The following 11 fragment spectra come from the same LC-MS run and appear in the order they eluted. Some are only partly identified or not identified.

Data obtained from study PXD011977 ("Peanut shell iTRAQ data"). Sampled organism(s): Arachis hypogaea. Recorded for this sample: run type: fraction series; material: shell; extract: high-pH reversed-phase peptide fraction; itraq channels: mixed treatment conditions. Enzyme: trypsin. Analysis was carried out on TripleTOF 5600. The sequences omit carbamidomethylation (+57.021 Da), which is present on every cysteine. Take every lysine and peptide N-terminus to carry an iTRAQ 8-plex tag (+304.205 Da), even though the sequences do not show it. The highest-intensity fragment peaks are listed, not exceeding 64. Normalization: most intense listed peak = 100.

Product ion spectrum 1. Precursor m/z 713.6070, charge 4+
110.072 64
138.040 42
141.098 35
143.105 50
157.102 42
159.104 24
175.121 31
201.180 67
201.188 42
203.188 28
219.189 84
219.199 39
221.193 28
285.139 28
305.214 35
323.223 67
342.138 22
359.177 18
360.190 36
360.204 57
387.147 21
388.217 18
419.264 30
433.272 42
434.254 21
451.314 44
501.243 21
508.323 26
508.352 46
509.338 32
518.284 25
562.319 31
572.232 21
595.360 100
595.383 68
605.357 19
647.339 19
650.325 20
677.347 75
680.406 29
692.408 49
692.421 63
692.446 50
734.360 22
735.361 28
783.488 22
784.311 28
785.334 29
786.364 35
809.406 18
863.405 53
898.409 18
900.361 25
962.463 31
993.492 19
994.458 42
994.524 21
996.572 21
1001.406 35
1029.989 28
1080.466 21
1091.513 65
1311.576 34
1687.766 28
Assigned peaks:
ion	m/z
y1	451.314
y3	595.383
y4	692.421
b1	433.272
b2	562.319
b3	677.347
b4	734.360
b5	863.405
b6	962.463
b7	1091.513
b16^2+	994.458
b17^2+	1029.989
whole tag	305.214
Candidate: QEN(+0.98)GEVELPDRDGGADATPSGK, almost certain, 98%

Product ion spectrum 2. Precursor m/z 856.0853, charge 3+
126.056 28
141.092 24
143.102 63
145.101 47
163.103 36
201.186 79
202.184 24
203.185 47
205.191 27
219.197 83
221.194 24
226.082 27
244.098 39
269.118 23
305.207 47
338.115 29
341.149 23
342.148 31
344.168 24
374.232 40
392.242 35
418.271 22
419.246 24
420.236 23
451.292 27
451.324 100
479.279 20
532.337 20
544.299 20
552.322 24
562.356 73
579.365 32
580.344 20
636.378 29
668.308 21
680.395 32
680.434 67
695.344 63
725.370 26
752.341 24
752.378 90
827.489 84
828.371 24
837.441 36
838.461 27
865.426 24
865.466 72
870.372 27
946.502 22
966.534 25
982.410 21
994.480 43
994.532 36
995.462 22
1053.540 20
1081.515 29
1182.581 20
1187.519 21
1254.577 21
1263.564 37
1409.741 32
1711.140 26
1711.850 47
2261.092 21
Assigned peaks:
ion	m/z
y1	451.324
y2	579.365
y3	680.434
y4	827.489
b1	392.242
b2	479.279
b4	695.344
b5	752.378
b6	865.466
b7	994.480
b8	1081.515
y2-NH3	562.356
y6-NH3	1053.540
y7-NH3	1182.581
a3	552.322
Candidate: SSTN(+0.98)GIESN(+0.98)GNENEFTQK, about even, 60%; or SSTN(+0.98)GIESNGN(+0.98)ENEFTQK, less likely, 20%; or SSTN(+0.98)GIESNGNENEFTQK at M+1, less likely, 10%; or SSTN(+0.98)GIESNGNEN(+0.98)EFTQK, less likely, 5%

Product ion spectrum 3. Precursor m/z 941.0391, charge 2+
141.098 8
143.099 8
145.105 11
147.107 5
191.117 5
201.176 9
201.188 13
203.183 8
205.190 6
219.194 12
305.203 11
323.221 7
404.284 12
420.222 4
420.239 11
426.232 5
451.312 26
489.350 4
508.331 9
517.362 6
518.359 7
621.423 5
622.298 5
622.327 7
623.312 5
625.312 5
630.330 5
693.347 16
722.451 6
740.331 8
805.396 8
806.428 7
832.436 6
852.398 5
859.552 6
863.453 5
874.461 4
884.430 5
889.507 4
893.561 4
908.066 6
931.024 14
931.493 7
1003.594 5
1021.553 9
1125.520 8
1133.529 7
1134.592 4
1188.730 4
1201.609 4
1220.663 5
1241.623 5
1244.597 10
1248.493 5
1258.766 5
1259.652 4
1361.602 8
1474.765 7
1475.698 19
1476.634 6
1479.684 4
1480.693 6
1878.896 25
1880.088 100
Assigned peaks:
ion	m/z
y1	451.312
y2	508.331
y3	621.423
y10	1258.766
b1	420.239
b3	622.327
b4	693.347
b5	806.428
b10	1259.652
b10^2+	630.330
b10-H2O	1241.623
Candidate: DMAALSGAHTIGK at M+1, almost certain, 99%

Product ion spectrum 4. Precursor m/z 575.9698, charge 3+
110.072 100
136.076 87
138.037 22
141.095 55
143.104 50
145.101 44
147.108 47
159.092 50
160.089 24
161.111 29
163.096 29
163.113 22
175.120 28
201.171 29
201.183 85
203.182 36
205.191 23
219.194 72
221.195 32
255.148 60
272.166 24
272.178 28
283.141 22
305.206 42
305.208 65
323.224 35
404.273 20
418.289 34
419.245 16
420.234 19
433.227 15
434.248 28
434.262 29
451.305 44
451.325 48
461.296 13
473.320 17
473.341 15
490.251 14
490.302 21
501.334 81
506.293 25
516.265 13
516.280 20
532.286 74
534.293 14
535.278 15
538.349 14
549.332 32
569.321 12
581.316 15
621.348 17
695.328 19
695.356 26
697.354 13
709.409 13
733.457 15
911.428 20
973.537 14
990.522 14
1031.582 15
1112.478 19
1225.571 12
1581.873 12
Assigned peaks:
ion	m/z
y1	175.120
y4	532.286
y5	695.356
y7	911.428
y11	1225.571
b2	501.334
b8	1031.582
y2-NH3	255.148
a2	473.341
imm Y	136.076
Candidate: PVLGGSSEYPYPR, more likely than not, 65%

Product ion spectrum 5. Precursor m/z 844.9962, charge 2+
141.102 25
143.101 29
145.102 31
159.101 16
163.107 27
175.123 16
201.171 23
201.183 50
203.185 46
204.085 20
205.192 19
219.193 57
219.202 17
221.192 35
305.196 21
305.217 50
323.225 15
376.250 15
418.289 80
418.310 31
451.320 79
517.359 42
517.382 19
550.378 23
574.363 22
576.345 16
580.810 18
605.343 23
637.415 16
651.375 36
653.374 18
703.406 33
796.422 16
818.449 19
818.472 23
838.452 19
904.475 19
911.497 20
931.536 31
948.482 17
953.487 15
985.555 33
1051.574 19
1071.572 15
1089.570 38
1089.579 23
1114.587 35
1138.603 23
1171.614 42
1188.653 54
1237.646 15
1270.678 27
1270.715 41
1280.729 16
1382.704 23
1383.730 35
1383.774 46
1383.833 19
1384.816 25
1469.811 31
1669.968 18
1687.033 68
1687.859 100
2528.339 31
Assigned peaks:
ion	m/z
y1	451.320
y2	550.378
y3	637.415
y6	985.555
y7	1114.587
y8	1171.614
y9	1270.678
b1	418.289
b2	517.359
b7	1051.574
b8	1138.603
b9	1237.646
Candidate: IVGESNFSVK at M+1, almost certain, 99%

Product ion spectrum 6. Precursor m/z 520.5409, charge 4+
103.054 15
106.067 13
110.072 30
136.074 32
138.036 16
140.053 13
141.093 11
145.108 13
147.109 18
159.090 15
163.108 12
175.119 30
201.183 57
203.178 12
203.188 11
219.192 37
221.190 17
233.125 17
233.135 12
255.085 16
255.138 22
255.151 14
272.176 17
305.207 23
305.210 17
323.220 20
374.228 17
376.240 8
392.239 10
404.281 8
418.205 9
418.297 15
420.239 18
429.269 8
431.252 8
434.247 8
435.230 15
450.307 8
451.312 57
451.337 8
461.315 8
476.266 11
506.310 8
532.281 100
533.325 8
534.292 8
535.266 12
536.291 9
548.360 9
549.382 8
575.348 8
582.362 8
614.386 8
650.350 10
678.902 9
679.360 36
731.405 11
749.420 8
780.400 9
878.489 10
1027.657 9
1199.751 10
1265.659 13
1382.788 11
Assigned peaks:
ion	m/z
y1	175.119
y2	272.176
y3	435.230
y4	532.281
y5	679.360
y6	780.400
b1	418.297
b3^2+	323.220
b7	1027.657
y3-NH3	418.205
b11-H2O	1382.788
imm Y	136.074
whole tag	305.210
Candidate: LARP(+15.99)VLGGNTTFPYPR, more likely than not, 70%

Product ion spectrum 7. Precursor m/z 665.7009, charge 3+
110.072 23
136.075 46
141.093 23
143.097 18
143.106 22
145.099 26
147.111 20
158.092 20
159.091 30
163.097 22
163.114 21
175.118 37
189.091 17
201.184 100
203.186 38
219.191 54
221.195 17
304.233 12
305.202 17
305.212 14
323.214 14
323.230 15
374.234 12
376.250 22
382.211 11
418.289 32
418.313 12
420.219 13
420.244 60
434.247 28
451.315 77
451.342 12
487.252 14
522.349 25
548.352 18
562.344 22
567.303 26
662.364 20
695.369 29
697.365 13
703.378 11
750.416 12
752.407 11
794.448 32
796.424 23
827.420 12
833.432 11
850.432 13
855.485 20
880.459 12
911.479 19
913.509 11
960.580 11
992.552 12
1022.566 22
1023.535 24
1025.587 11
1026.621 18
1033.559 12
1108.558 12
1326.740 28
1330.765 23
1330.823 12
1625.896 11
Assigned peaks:
ion	m/z
y1	451.315
y4	855.485
b1	420.244
b2	567.303
b3	695.369
b4	796.424
y2-NH3	562.344
b6-H2O	992.552
whole tag	305.212
Candidate: DFQTTLQEFQK at M+2, highly likely, 95%

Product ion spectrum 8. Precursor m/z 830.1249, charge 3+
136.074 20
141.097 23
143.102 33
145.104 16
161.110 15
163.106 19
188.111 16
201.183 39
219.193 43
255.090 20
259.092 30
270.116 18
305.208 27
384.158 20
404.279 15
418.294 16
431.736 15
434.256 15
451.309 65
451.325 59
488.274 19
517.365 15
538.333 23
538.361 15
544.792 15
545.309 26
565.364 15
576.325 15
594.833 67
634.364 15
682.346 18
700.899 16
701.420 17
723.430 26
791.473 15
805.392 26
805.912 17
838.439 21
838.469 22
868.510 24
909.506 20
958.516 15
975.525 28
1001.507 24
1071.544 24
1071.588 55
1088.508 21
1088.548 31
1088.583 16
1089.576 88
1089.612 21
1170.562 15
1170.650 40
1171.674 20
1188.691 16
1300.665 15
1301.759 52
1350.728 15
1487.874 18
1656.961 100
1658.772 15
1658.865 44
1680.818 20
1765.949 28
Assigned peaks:
ion	m/z
y1	451.325
y2	538.361
y4	723.430
y5	838.469
y6	1001.507
y7	1088.548
y7^2+	544.792
b5^2+	431.736
b6^2+	488.274
b7	1089.612
b7^2+	545.309
b8	1188.691
b8^2+	594.833
b9	1301.759
b10^2+	700.899
b11	1487.874
b13	1765.949
y7-NH3	1071.544
b6-NH3	958.516
b7-H2O	1071.588
b8-H2O	1170.650
imm Y	136.074
Candidate: RDGQTLNVLVSYDANSK, more likely than not, 75%

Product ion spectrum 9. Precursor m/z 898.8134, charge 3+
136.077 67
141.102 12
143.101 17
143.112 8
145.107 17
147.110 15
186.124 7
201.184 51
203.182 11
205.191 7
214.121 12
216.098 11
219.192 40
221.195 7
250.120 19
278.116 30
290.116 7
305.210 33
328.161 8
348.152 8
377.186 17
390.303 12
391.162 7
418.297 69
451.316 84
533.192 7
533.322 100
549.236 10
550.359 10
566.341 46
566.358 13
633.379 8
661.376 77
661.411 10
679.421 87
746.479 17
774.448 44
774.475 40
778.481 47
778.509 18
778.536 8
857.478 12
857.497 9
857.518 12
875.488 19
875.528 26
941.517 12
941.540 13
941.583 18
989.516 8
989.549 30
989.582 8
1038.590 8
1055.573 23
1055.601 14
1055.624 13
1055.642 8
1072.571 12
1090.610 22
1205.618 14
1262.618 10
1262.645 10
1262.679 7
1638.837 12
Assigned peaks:
ion	m/z
y1	451.316
y2	566.341
y3	679.421
y4	778.509
y6	1055.601
b1	418.297
b2	533.322
b3	661.376
b4	774.475
b5	875.528
b6	989.549
b7	1090.610
b8	1205.618
b9	1262.645
b12	1638.837
y3-H2O	661.411
y6-NH3	1038.590
b5-H2O	857.497
a1	390.303
a3	633.379
internal TN	216.098
internal NVN	328.161
imm Y	136.077
whole tag	305.210
Candidate: IDQLTNTN(+0.98)GYNVNYVLDK at M+1, more likely than not, 80%; or IDQLTNTN(+0.98)GYN(+0.98)VNYVLDK, less likely, 10%

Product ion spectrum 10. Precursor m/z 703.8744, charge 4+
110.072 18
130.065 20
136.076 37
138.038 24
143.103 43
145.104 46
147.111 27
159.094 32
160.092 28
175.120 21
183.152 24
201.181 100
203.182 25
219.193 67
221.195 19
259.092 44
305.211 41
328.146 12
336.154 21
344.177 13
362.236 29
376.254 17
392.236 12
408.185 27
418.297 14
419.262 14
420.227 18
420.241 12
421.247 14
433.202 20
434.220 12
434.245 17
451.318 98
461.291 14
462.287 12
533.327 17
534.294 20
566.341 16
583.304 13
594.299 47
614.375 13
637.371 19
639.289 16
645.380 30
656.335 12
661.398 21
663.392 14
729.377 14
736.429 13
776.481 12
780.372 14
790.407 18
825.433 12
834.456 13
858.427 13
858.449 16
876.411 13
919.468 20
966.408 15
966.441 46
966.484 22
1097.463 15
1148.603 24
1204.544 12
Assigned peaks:
ion	m/z
y1	451.318
y2	614.375
b1	362.236
b2	419.262
b4	729.377
b5	858.427
b8	1204.544
imm Y	136.076
whole tag	305.211
Candidate: GGYFEMTNIPPETVDQIYK at M+2, about even, 60%

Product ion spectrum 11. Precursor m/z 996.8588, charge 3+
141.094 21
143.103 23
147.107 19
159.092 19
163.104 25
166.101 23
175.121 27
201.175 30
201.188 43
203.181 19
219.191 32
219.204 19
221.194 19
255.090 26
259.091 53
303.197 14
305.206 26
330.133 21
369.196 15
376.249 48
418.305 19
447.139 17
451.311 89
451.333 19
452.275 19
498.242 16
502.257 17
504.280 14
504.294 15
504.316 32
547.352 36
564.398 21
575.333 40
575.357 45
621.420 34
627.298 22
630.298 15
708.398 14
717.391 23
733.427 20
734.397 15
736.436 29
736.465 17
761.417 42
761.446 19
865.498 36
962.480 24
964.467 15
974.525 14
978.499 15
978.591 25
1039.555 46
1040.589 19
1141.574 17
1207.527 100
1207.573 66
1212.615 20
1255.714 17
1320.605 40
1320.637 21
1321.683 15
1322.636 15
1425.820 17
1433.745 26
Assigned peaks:
ion	m/z
y1	451.311
y2	564.398
y3	621.420
y4	736.465
y5	865.498
y6	978.591
y8	1255.714
y10	1425.820
b1	376.249
b2	504.316
b3	575.357
b4	761.417
b8	1207.573
b9	1320.637
b10	1433.745
a3	547.352
internal SDED	447.139
internal LNYL	504.280
imm W	159.092
Candidate: AQAWSDEDLLEGLNYLEDGLK at M+1, highly likely, 85%; or AQAWSDEDLLEGLN(+0.98)YLEDGLK, less likely, 10%
Either deamidation, or the instrument picked a heavier isotope.